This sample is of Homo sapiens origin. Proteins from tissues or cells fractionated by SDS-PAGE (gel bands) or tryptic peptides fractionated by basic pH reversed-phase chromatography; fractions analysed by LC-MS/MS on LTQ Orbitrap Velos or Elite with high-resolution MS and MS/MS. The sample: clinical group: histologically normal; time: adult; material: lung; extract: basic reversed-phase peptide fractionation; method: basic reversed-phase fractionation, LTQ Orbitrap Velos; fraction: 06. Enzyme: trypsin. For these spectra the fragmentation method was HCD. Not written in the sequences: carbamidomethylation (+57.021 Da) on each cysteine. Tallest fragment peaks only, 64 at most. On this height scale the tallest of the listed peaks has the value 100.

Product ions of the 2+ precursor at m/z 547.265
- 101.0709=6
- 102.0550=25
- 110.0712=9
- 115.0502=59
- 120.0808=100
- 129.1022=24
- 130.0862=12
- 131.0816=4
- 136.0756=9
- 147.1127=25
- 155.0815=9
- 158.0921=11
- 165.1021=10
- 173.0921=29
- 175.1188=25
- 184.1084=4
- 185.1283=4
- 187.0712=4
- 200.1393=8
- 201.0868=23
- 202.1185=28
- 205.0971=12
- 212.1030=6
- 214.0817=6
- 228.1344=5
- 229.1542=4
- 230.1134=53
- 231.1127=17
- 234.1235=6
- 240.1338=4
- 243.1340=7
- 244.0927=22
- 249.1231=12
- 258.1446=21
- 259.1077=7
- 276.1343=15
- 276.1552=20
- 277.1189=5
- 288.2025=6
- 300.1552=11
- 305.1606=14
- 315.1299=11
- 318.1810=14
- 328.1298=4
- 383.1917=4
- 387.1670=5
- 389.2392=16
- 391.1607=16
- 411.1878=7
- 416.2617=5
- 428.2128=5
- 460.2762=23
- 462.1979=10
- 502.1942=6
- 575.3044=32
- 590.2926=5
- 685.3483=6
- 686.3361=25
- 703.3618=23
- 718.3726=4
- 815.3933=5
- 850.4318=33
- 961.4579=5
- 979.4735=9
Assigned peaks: {"y1": 147.11, "y2": 276.16, "y3": 389.24, "y4": 460.28, "y5": 575.30, "y6": 703.36, "y7": 850.43, "y8": 979.47, "b1": 115.05, "b2": 244.09, "b3": 391.16, "y1-H2O": 129.10, "y1-NH3": 130.09, "y2-H2O": 258.14, "y6-H2O": 685.35, "y6-NH3": 686.34, "y8-H2O": 961.46, "b4-NH3": 502.19, "internal-AL": 185.13, "internal-DA": 187.07, "internal-LE": 243.13, "internal-EF-CO": 249.12, "internal-EF-H2O": 259.11, "internal-FQ": 276.13, "internal-EF": 277.12, "internal-DAL": 300.16, "internal-QDA": 315.13, "internal-QDAL": 428.21, "internal-FQDA": 462.20, "imm(Q)": 101.07, "imm(E)": 102.06, "imm(F)": 120.08}
Rank 1: [+43.0058]-AEFQDALEK (95%)
PTMs: carbamylation on the N-terminus | Molecular formula: C47H72N12O18 | Calculated mass: 1092.5088 Da | Share of listed intensity explained: 63% | Backbone bonds with an ion: 8 of 8